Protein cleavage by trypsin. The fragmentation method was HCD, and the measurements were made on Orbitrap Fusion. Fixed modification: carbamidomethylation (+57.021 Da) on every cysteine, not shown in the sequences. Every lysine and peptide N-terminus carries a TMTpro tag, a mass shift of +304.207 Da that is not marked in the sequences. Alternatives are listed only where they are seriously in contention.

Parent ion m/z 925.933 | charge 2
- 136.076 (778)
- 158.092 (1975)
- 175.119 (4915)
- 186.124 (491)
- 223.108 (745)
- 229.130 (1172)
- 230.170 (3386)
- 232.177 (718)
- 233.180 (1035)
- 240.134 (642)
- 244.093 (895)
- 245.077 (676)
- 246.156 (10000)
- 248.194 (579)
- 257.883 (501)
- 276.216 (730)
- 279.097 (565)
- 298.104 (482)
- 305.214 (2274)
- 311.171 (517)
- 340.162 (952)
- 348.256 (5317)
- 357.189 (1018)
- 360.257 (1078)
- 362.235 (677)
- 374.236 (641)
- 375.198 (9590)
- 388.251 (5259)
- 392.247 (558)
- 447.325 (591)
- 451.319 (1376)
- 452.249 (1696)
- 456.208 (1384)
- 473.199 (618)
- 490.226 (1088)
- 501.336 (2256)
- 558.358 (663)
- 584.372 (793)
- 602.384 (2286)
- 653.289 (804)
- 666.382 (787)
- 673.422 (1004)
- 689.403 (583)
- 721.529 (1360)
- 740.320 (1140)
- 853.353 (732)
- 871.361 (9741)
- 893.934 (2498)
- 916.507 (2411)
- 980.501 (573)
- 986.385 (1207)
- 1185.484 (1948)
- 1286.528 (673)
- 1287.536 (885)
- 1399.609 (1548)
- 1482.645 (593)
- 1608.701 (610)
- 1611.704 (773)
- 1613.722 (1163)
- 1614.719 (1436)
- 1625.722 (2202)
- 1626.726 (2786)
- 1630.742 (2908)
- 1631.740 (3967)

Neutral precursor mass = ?
1849.851 Da, found by subtracting 1.00728 from the m/z and multiplying the difference by 2.

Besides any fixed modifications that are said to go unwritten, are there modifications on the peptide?
Yes. On the peptide: oxidation on M1.

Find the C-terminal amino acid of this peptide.
Residue: arginine (R).

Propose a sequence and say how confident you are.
{"M(+15.99)LTAQDMSYDEAR": 0.99}

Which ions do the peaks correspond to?
175.119 y1 | 246.156 y2 | 375.198 y3 | 490.226 y4 | 653.289 y5 | 740.320 y6 | 871.361 y7 | 986.385 y8 | 1185.484 y10 | 1286.528 y11 | 1399.609 y12 | 452.249 b1 | 666.382 b3 | 980.501 b6 | 158.092 y1-NH3 | 229.130 y2-NH3 | 357.189 y3-H2O | 473.199 y4-NH3 | 853.353 y7-H2O | 501.336 b2-CH4SO | 602.384 b3-CH4SO | 673.422 b4-CH4SO | 916.507 b6-CH4SO | 893.934 p-CH4SO^2 | 244.093 internal QD | 245.077 internal DE | 279.097 internal YD | 136.076 imm Y | 305.214 tag ion | 1287.536 y11+i

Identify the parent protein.
Spectrin beta chain (Sptbn1, A6JQC5), residues 1295 to 1307.